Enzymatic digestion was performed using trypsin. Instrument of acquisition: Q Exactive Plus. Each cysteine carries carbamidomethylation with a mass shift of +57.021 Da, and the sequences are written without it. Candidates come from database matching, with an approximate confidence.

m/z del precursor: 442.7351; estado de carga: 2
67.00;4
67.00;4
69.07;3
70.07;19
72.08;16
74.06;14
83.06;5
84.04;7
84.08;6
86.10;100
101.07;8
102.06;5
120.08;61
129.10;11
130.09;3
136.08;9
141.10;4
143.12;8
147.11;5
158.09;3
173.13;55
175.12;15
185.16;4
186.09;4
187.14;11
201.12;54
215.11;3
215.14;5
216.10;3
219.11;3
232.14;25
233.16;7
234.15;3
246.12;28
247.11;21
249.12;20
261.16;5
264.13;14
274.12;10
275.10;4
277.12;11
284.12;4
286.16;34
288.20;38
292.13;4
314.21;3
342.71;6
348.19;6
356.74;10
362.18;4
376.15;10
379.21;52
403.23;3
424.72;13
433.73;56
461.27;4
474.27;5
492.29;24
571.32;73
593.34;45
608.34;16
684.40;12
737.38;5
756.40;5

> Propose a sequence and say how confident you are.
QYTLFGR, 99%

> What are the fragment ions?
74.06 imm(T); 84.04 imm(Q-NH3); 86.10 imm(L/I); 101.07 a1; 120.08 imm(F); 136.08 imm(Y); 158.09 y1-NH3; 175.12 y1; 187.14 int TL-CO; 215.11 y2-NH3; 215.14 int TL; 232.14 y2; 233.16 int LF-CO; 261.16 int LF; 264.13 a2; 274.12 b2-H2O; 275.10 b2-NH3; 292.13 b2; 362.18 y3-NH3; 376.15 b3-NH3; 379.21 y3; 433.73 prec-H2O^2; 492.29 y4; 593.34 y5; 756.40 y6
Another precursor seems to contribute: SIIPADLR [z=2] - 201.12 b2; 288.20 y2; 314.21 b3; 403.23 y3; 474.27 y4; 571.32 y5; 684.40 y6